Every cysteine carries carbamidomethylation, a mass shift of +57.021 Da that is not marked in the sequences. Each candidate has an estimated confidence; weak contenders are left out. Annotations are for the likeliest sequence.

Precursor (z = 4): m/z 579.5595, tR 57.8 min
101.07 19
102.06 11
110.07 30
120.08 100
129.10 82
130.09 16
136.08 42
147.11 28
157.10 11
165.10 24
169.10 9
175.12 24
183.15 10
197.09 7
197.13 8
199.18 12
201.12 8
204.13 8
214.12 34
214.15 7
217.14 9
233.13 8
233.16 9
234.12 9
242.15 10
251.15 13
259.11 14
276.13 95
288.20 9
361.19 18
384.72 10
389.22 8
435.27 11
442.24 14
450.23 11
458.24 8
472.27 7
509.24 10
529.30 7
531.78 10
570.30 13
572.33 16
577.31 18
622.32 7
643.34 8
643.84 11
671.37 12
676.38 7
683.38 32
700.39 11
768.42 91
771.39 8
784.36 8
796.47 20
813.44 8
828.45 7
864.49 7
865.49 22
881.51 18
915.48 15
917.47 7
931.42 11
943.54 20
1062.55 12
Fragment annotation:
175.12	y1
288.20	y2
435.27	y3
572.33	y4
700.39	y5
828.45	y6
915.48	y7
458.24	y7 2+
1062.55	y8
531.78	y8 2+
643.34	b6
771.39	b7
450.23	b8 2+
643.84	y10-NH3 2+
157.10	a2
101.07	immonium Q
110.07	immonium H
120.08	immonium F
Peptide call: SPLHHAQQLQLFSQQHFLR
Probability: 99%
Mods: none
Chemical formula: C105H159N33O27
Monoisotopic mass: 2314.2083 Da
Mass error: +0.2 ppm
Matched intensity: 27%
Bond coverage: 11 of 18
Protein match: Trinucleotide repeat-containing gene 18 protein (TNRC18, O15417)
Organism: Homo sapiens
Probably mixed in: FQIPPNAELK, charge 2, m/z 578.82; its peaks: y1 147.11, b2 276.13, b3 389.22, y6 671.37, y7 768.42, y8 881.51

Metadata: Species of origin: Homo sapiens. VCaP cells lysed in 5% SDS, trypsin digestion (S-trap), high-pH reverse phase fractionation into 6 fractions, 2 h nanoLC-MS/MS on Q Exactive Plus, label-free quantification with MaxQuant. Sample details: strain: VCaP; material: prostate cancer cell line. Protease used: trypsin. Acquisition: HCD on Q Exactive Plus.